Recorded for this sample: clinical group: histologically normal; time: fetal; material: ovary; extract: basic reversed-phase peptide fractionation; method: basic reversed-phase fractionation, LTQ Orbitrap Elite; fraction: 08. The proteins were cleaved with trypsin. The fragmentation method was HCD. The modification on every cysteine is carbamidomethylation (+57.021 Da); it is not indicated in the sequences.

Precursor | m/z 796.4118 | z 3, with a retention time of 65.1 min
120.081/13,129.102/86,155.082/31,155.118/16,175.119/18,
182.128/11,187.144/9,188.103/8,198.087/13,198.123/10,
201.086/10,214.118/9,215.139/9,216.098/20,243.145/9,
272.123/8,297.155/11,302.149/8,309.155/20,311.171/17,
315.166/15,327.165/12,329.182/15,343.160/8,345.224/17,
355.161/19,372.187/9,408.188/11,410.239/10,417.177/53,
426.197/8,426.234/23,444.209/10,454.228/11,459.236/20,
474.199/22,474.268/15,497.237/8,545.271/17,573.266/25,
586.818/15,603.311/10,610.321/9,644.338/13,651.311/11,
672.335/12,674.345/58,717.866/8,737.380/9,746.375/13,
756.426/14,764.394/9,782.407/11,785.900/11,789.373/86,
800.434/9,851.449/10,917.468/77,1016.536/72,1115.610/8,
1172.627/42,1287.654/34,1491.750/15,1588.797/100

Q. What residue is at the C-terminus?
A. R (arginine).

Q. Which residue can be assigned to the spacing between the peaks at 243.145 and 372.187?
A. The separation is 129.042, consistent with glutamate (E) at residue mass 129.043.

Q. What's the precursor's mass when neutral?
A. By the relation M = (m/z − 1.00728) × 3, M is 2386.214 Da.

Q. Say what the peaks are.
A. y1 (175.119), y3 (345.224), y4 (474.268), y5 (603.311), y6 (674.345), y7 (789.373), y8 (917.468), y8(2+) (459.236), y9 (1016.536), y10 (1115.610), y11 (1172.627), y11(2+) (586.818), y12 (1287.654), y12(2+) (644.338), y13(2+) (717.866), y14 (1491.750), y14(2+) (746.375), y15 (1588.797), y16(2+) (851.449), b2 (243.145), b3 (372.187), y15-H2O(2+) (785.900), b3-NH3 (355.161), b4-NH3 (454.228), b7-NH3 (782.407), int(PG) (155.082), int(TI-CO) (187.144), int(NT-CO) (188.103), int(NT-H2O) (198.087), int(AE) (201.086), int(VN) (214.118), int(TI) (215.139), int(NT) (216.098), int(DGV) (272.123), int(VNT-H2O) (297.155), int(PGF) (302.149), int(NTI-H2O) (311.171), int(VNT) (315.166), int(NTI) (329.182), int(EVN) (343.160), int(PGFD) (417.177), int(NTIP) (426.234), int(EVNT) (444.209), int(PGFDG) (474.199), int(PGFDGV) (573.266), immonium F (120.081)

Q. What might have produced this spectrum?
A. [Carbamyl]-KAEVNTIPGFDGVVKDAEEAVR (confidence 0.99)

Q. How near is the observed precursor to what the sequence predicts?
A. Using the theoretical m/z of 796.4116, one obtains an error of +0.3 ppm.

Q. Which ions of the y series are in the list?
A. y1, y3, y4, y5, y6, y7, y8, y9, y10, y11, y12, y13, y14, y15 and y16.